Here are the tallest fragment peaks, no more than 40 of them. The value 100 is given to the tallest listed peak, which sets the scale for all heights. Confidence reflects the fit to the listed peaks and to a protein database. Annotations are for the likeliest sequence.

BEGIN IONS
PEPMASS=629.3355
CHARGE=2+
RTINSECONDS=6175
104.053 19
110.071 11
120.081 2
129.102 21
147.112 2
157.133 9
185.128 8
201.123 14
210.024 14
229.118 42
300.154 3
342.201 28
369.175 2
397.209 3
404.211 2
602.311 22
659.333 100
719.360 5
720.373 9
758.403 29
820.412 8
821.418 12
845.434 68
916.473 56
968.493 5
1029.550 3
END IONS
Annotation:
129.102 y1-H2O+
147.112 y1+
157.133 internal IA-CO
185.128 internal IA
201.123 a2+
229.118 b2+
300.154 internal DIA
342.201 b3+
404.211 y4+
602.311 y6+
659.333 y7+
758.403 y8+
845.434 y9+
916.473 y10+
1029.550 y11+
Proposed sequence: LDIASVGPTGAEK [99%]
Elemental formula: C54H92N14O20; Theoretical neutral mass: 1256.6612 Da; Precursor mass error: -3.8 ppm; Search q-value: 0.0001; Species: Pseudomonas putida; Measured neutral mass: 1256.656 Da

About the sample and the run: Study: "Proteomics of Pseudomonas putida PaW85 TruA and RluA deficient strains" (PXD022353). Taxon: Pseudomonas putida KT2440. Digested with trypsin. Spectrometer: LTQ Orbitrap XL.